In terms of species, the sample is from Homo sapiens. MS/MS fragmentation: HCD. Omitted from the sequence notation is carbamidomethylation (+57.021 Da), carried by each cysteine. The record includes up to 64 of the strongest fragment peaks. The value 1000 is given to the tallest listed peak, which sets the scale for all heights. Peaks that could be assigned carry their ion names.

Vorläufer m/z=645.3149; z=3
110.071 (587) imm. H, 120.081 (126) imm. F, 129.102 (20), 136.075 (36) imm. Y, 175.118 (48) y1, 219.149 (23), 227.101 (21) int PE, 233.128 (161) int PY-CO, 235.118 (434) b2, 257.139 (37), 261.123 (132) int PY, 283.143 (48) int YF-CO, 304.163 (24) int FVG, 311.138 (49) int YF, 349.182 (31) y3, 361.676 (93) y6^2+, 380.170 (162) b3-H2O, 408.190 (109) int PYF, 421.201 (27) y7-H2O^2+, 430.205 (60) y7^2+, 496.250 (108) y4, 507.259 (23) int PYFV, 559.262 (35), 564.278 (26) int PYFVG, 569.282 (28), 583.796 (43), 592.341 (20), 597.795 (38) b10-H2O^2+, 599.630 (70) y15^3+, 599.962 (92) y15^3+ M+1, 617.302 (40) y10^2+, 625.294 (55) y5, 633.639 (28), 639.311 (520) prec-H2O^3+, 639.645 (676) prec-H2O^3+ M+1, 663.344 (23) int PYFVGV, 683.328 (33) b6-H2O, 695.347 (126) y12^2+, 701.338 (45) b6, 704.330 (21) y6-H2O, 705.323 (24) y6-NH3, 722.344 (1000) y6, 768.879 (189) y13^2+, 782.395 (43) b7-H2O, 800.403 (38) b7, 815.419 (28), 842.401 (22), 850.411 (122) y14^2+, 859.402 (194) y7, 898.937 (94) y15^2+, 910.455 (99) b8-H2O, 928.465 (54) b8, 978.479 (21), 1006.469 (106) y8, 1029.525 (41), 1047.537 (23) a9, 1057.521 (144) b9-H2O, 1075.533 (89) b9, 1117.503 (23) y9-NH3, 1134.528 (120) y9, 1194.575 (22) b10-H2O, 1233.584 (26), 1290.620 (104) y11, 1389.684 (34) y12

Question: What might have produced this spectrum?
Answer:
1. HPYFVGVQFHPEFSSR [secure]